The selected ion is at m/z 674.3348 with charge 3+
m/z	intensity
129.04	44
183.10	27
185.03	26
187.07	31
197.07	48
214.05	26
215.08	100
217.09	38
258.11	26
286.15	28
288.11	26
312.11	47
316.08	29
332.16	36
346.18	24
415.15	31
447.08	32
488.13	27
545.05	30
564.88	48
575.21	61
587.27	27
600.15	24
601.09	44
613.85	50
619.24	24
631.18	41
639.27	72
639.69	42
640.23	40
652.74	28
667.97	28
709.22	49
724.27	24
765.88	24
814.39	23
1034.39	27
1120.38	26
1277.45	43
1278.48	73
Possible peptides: {"EISPIGM[+15.9949]PFTEEVKDGQK": "60%", "something unlisted": "40%"}
Observed mass: 2019.983 Da
Annotated peaks:
129.04	44	y_1-H2O
183.10	27	?
185.03	26	?
187.07	31	?
197.07	48	?
214.05	26	b_4 2+
215.08	100	a_2
217.09	38	?
258.11	26	y_2-NH3
286.15	28	?
288.11	26	y_5 2+
312.11	47	b_3-H2O
316.08	29	?
332.16	36	y_3
346.18	24	?
415.15	31	?
447.08	32	y_4
488.13	27	?
545.05	30	b_10 2+
564.88	48	y_15 3+
575.21	61	y_5
587.27	27	?
600.15	24	?
601.09	44	?
613.85	50	?
619.24	24	?
631.18	41	?
639.27	72	y_11 2+
639.69	42	?
640.23	40	?
652.74	28	?
667.97	28	?
709.22	49	?
724.27	24	b_13 2+
765.88	24	?
814.39	23	?
1034.39	27	?
1120.38	26	?
1277.45	43	y_11
1278.48	73	?

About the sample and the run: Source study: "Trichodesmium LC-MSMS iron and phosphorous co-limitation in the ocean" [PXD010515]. organism=Trichodesmium erythraeum IMS101. Sample details: strain: IMS101. Digest: trypsin. Analysis was carried out on Orbitrap Fusion. Expect fragment mass errors of up to 0.5 m/z.